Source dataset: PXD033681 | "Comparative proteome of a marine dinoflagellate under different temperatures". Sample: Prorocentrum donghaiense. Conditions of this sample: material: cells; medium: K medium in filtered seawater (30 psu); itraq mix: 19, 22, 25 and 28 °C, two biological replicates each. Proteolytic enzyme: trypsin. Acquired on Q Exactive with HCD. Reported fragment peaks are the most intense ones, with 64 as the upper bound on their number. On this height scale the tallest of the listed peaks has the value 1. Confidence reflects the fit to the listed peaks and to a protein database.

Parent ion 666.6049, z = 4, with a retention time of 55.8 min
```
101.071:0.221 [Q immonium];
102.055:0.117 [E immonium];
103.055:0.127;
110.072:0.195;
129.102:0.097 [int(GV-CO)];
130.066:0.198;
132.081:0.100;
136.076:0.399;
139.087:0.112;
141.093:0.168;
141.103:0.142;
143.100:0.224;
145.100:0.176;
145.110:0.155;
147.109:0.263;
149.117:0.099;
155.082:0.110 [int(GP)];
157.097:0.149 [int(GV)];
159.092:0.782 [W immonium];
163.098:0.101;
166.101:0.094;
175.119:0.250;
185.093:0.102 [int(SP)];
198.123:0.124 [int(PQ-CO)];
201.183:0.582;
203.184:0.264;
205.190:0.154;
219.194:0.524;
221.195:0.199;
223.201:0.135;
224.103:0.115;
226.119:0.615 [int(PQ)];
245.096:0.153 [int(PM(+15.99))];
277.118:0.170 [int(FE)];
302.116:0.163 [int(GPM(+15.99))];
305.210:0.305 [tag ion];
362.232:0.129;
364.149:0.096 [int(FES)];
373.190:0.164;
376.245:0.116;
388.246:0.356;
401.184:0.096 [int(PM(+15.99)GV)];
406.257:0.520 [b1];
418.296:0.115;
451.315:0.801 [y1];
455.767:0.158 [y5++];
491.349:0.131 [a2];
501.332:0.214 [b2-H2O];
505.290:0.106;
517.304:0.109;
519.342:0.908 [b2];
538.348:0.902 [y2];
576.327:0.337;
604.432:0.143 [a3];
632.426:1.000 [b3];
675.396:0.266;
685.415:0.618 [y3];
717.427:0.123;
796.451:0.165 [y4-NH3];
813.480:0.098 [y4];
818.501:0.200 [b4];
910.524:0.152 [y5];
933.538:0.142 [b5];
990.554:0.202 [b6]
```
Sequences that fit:
1. (+304.21)-TIIWN(+0.98)GPM(+15.99)GVFESPQFSK(+304.21) [0.90]
Modified residues: an iTRAQ 8-plex tag on the N-terminus, deamidation on N5, oxidation on M8 and an iTRAQ 8-plex tag on K18
Explained intensity: 59%
Cleavages seen: 11 of 17
Residues the ladder does not order: P7-S13